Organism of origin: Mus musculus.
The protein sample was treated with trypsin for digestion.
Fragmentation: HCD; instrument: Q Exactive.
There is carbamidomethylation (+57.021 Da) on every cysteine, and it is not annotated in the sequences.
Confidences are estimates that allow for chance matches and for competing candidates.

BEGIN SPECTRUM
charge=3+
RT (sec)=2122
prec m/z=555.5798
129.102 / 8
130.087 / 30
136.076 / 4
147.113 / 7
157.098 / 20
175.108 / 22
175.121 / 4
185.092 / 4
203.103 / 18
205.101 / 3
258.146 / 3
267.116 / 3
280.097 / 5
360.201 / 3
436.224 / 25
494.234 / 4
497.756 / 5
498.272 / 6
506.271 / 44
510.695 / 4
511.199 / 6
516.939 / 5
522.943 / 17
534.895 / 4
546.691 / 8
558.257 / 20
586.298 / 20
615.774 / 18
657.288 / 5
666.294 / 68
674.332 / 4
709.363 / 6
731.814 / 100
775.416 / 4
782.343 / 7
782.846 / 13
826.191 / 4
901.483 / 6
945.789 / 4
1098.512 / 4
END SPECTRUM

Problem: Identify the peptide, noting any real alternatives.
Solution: TTMTDEDREPENAR (0.99)

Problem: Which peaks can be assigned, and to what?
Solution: 175.108 (a(2)) | 175.121 (y(1)) | 185.092 (b(2)-H2O) | 203.103 (b(2)) | 360.201 (y(3)) | 436.224 (y(7)++) | 558.257 (y(9)++) | 586.298 (y(5)) | 615.774 (y(10)++) | 657.288 (y(11)-H2O++) | 666.294 (y(11)++) | 731.814 (y(12)++) | 782.343 (y(13)++) | 782.846 (y(13)++ 13C)

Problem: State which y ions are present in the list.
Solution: y1, y3, y5, y7, y9, y10, y11, y12 and y13.

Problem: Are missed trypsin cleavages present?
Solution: missed=1; after R8.